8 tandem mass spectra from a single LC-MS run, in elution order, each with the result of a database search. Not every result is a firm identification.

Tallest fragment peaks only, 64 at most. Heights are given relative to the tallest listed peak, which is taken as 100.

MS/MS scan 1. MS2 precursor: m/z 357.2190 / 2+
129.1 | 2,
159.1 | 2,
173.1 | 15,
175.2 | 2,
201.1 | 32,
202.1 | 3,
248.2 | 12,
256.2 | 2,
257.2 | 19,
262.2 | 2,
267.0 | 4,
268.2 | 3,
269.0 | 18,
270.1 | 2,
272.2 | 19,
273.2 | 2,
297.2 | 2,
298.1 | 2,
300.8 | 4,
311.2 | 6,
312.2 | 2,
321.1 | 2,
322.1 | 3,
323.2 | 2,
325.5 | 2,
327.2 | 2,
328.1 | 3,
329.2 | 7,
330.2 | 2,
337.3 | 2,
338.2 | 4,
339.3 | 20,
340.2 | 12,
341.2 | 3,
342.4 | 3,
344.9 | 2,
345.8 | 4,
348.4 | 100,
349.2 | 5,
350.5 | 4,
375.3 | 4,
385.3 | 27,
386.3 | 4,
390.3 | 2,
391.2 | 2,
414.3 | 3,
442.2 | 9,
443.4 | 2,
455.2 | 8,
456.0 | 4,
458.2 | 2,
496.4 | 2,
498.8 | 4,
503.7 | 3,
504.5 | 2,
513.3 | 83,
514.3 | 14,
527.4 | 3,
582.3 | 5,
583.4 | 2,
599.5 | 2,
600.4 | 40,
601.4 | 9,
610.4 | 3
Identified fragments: 272.2 (y2) | 385.3 (y3) | 129.1 (b2) | 329.2 (b4) | 442.2 (b5) | 455.2 (y4-NH3) | 311.2 (b4-H2O) | 348.4 (precursor-H2O²⁺) | 386.3 (y3 isotope) | 443.4 (b5 isotope)
Candidate sequences:
1. AGISLPR: low, 55%

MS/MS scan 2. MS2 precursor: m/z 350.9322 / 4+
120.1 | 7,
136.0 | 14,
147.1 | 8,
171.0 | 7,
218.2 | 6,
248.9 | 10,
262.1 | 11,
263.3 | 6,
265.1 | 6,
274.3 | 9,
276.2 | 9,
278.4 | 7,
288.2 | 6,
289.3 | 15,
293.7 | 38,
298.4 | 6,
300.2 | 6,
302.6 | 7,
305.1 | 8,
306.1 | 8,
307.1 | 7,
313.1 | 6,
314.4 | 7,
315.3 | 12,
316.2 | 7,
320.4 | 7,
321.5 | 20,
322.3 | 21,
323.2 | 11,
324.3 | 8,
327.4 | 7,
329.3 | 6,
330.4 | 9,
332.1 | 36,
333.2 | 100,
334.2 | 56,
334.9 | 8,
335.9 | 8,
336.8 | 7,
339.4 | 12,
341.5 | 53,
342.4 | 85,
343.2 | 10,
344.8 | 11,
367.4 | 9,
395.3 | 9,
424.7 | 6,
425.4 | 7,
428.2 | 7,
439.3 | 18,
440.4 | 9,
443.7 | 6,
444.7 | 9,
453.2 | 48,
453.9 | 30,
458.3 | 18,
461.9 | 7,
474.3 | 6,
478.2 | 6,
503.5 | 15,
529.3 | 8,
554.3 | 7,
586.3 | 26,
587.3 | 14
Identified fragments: 147.1 (y1) | 218.2 (y2) | 333.2 (y3) | 329.3 (b3) | 428.2 (b4) | 453.2 (b8²⁺) | 136.0 (Imm-Y)
Candidate sequences:
1. KEAVKEYGYDAK: fairly high, 90%
Precursor error: +1.0 ppm | Explained intensity: 19% | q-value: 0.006

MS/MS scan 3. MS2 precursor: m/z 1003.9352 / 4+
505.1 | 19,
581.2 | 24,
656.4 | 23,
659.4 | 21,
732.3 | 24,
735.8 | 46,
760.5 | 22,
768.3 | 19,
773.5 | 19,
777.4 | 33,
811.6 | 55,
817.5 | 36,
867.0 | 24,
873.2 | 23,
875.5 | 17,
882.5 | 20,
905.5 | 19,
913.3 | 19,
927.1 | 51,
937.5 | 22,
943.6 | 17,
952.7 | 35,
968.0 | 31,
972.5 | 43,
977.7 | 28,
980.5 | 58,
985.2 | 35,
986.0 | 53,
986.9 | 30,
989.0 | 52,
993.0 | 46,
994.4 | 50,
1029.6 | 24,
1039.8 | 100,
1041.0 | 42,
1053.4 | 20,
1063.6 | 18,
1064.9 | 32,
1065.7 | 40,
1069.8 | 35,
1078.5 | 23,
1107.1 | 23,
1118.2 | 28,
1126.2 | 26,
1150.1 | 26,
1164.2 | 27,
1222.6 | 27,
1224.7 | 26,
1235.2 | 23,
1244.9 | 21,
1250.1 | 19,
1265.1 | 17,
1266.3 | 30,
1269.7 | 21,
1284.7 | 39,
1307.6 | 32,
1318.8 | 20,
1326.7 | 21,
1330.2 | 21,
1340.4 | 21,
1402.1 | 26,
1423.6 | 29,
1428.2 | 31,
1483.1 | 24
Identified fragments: no ion series assigned
Candidate sequences: no peptide assigned

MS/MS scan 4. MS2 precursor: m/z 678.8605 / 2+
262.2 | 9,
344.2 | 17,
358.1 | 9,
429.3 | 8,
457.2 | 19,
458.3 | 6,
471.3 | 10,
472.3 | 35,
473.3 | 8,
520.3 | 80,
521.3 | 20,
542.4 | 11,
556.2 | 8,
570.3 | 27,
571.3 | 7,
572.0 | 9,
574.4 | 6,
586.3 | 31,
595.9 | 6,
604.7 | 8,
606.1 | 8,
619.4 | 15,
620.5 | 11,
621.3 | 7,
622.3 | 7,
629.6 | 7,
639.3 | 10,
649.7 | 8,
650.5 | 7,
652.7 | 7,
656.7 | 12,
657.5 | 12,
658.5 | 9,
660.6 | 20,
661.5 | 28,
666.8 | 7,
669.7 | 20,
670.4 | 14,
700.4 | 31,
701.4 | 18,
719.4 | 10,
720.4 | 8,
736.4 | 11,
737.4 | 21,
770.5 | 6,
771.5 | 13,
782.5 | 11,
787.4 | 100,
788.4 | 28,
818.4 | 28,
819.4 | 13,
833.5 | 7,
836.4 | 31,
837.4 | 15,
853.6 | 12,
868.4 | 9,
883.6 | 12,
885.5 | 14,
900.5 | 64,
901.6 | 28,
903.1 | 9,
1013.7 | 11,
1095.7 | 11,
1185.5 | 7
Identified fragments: 262.2 (y2) | 472.3 (y4) | 586.3 (y5) | 700.4 (y6) | 787.4 (y7) | 900.5 (y8) | 1013.7 (y9) | 572.0 (y10²⁺) | 629.6 (y11²⁺) | 344.2 (b3) | 457.2 (b4) | 570.3 (b5) | 657.5 (b6) | 771.5 (b7) | 885.5 (b8) | 1095.7 (b10) | 770.5 (y7-NH3) | 639.3 (b6-H2O) | 868.4 (b8-NH3) | 429.3 (a4) | 542.4 (a5) | 458.3 (b4 isotope) | 473.3 (y4 isotope) | 571.3 (b5 isotope) | 701.4 (y6 isotope) | 788.4 (y7 isotope) | 901.6 (y8 isotope)
Candidate sequences:
1. VDEILSNNPLSR: high, 99%
Precursor error: +1.4 ppm | Explained intensity: 51% | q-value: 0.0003

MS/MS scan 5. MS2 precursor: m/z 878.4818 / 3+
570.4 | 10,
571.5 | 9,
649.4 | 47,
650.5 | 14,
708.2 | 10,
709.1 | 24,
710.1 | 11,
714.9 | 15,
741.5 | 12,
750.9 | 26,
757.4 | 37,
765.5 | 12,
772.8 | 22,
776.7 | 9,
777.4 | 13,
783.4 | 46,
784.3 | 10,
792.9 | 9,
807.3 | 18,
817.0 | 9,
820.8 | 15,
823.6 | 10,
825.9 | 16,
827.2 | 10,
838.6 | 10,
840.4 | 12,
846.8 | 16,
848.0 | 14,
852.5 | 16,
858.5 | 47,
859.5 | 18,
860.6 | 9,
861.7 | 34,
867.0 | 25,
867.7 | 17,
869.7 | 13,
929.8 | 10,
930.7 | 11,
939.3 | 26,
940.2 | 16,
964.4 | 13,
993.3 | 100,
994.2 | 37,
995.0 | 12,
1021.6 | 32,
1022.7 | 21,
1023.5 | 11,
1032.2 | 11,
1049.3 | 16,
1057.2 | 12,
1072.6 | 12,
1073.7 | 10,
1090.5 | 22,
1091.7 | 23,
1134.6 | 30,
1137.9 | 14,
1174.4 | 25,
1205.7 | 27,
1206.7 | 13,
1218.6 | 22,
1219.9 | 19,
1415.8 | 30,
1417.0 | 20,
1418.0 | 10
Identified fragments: 757.4 (y7) | 858.5 (y8) | 1021.6 (y9) | 1134.6 (y10) | 1205.7 (y11) | 1415.8 (y13) | 772.8 (y14²⁺) | 993.3 (y19²⁺) | 1057.2 (y20²⁺) | 1174.4 (y22²⁺) | 783.4 (y22³⁺) | 649.4 (b6) | 1090.5 (b11) | 1218.6 (b12) | 714.9 (b14²⁺) | 939.3 (b18²⁺) | 750.9 (b15²⁺ or y21³⁺) | 650.5 (b6 isotope) | 859.5 (y8 isotope) | 1022.7 (y9 isotope) | 1206.7 (y11 isotope) | 1417.0 (y13 isotope)
Candidate sequences:
1. ATNPHQPGSSIKPLAIYTPAIDTLK: fairly high, 90%
Precursor error: +0.4 ppm | Explained intensity: 52% | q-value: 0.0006

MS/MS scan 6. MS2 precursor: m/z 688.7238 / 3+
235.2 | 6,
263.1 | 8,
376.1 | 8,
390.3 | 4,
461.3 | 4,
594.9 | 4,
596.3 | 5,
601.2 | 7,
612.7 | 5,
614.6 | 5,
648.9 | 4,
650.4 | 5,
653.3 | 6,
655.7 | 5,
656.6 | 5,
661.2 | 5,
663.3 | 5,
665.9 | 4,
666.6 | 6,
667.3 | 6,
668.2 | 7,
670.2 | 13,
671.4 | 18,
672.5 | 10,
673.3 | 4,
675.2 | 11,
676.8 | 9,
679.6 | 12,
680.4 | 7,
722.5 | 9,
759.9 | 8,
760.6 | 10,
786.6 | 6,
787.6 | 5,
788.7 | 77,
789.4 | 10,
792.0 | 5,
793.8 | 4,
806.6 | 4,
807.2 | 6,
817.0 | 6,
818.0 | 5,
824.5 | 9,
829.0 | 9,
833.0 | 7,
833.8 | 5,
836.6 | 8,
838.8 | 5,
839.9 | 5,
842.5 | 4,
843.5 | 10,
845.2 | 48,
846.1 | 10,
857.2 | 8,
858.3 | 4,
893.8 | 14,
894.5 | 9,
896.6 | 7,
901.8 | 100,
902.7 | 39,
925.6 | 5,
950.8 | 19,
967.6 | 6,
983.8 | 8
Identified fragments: 788.7 (y15²⁺) | 845.2 (y16²⁺) | 901.8 (y17²⁺) | 263.1 (b2) | 376.1 (b3) | 722.5 (y13-H2O²⁺) | 950.8 (b18-H2O²⁺) | 235.2 (a2) | 894.5 (b17-NH3²⁺ or b17-H2O²⁺)
Candidate sequences:
1. VYLIGGTSVLSTNIEKEIK: medium, 65%

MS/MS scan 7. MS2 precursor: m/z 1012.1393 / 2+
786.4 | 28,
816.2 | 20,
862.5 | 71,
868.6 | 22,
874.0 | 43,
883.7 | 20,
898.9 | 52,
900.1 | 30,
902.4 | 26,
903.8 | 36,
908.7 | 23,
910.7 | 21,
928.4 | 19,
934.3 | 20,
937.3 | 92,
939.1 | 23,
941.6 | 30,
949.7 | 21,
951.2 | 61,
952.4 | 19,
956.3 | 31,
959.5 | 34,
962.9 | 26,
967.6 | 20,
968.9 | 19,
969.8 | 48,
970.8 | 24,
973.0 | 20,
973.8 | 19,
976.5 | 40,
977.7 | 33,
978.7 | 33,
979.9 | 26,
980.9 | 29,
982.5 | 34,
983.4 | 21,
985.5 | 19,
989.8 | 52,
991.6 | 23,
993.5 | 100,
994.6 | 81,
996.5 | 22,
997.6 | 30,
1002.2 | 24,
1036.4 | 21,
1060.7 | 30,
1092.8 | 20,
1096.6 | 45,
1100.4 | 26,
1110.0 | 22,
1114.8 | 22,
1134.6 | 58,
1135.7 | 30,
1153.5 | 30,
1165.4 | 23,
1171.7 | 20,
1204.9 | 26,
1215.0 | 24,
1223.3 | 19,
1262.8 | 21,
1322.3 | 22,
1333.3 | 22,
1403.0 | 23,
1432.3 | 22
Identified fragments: no ion series assigned
Candidate sequences: no peptide assigned

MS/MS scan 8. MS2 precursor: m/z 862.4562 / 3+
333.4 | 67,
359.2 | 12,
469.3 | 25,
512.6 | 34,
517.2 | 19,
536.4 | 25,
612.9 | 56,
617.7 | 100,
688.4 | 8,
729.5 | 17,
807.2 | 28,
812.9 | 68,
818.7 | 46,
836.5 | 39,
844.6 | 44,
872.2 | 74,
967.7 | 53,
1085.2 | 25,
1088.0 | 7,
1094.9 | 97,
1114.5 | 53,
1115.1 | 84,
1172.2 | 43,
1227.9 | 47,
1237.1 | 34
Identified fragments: no ion series assigned
Candidate sequences: no confident match

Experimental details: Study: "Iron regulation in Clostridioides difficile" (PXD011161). The origin of the sample is Clostridioides difficile 050-P50-2011. Cells lysed by sonication in urea/thiourea/CHAPS buffer, acetone precipitation, SDS-PAGE with lanes cut into 10 slices, in-gel trypsin digestion; nanoLC (self-packed C18, 80 min acetic acid/acetonitrile gradient) on an Orbitrap Elite. Experimental condition: material: cells (cytoplasmic proteome); genotype: wild type; treatment: low iron; dose: 0.2 µM iron; time: exponential growth phase; medium: Clostridium difficile minimal medium (CDMM). The digest was prepared with trypsin. Recorded with CID fragmentation (instrument: LTQ Orbitrap Elite). Fragment masses are of low resolution, good to about 0.5 m/z.